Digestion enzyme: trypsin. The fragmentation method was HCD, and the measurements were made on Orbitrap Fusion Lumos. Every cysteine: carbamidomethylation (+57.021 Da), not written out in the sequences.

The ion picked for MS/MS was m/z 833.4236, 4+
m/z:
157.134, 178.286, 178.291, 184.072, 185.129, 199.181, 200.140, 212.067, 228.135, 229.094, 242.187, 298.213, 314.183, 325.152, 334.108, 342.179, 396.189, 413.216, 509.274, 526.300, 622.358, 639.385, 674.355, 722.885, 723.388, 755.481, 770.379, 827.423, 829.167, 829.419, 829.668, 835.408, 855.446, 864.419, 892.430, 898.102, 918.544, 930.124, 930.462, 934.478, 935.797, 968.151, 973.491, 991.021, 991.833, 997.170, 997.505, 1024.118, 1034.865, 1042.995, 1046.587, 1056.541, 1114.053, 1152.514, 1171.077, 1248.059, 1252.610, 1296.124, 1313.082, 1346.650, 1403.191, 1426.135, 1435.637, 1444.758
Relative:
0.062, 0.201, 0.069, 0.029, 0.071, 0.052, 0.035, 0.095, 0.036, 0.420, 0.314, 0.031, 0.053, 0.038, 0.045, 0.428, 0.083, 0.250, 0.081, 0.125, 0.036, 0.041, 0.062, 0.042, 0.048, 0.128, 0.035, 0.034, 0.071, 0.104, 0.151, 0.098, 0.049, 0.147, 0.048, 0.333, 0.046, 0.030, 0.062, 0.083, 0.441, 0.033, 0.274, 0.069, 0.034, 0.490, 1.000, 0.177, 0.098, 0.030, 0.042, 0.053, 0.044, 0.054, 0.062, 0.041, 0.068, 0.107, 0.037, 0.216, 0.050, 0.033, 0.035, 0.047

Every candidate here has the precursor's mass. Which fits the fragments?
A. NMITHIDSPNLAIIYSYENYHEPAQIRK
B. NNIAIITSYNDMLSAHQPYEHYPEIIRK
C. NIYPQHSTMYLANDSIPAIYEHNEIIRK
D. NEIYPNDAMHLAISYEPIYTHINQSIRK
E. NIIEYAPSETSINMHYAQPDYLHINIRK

Answer: B, NNIAIITSYNDMLSAHQPYEHYPEIIRK. Looking at matched b and y ions, we get 0 for A, 27 for B, 1 for C, 0 for D and 2 for E.

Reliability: very high
Annotated peaks:
IA-CO internal 157.134
IA internal 185.129
y3-NH3^2+ 200.140
b2-NH3 212.067
NI internal 228.135
b2 229.094
IAI internal 298.213
a3 314.183
b3-NH3 325.152
b3 342.179
b4-NH3 396.189
b4 413.216
b5-NH3 509.274
b5 526.300
b6-NH3 622.358
b6 639.385
y10^2+ 674.355
y11^2+ 722.885
y11^2+ iso1 723.388
y6 755.481
parent-NH3^4+ 829.167
parent-NH3^4+ iso1 829.419
parent-NH3^4+ iso2 829.668
y20^3+ 835.408
y13^2+ 855.446
y21^3+ 864.419
y22^3+ 898.102
y7 918.544
y15^2+ 934.478
y23^3+ 935.797
y24^3+ 973.491
y16^2+ 991.021
y25^3+ 997.170
y25^3+ iso1 997.505
y26^3+ 1034.865
y17^2+ 1056.541
y18^2+ 1114.053
y19^2+ 1171.077
y20^2+ 1252.610
y21^2+ 1296.124
y22^2+ 1346.650
y23^2+ 1403.191
y11 1444.758